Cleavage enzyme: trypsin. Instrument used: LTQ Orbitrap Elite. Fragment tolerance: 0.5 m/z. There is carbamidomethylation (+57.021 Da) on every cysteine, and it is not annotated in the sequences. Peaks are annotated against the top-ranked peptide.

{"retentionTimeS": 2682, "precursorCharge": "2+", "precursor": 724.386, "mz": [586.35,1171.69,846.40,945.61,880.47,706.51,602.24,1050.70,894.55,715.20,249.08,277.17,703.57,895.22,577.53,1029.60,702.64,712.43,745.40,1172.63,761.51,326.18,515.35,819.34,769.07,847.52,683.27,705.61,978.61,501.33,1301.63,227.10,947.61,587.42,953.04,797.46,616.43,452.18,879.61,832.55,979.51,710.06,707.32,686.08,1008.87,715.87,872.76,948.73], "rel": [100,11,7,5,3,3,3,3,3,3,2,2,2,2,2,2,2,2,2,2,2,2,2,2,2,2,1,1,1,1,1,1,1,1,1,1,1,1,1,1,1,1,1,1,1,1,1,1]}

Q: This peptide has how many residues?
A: 12 residues.

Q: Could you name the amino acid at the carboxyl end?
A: K, lysine.

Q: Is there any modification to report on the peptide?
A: None.

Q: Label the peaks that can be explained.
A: 846.40 is y7, 945.61 is y8 +V, 1171.69 is y10 +PE, 586.35 is y10^2+, 277.17 is b2 +YL, 602.24 is b5 +PEV, 703.57 is b6 +T, 577.53 is y10-18^2+, 249.08 is a2, 847.52 is y7 iso1, 1172.63 is y10 iso1

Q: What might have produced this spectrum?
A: YLPEVTEDQLLK (prob. 0.99)

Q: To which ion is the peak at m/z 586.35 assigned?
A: m/z 586.35 is due to y10^2+, that is, the last 10 residues (PEVTEDQLLK), charge 2+.

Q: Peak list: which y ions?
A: y7, y8 and y10.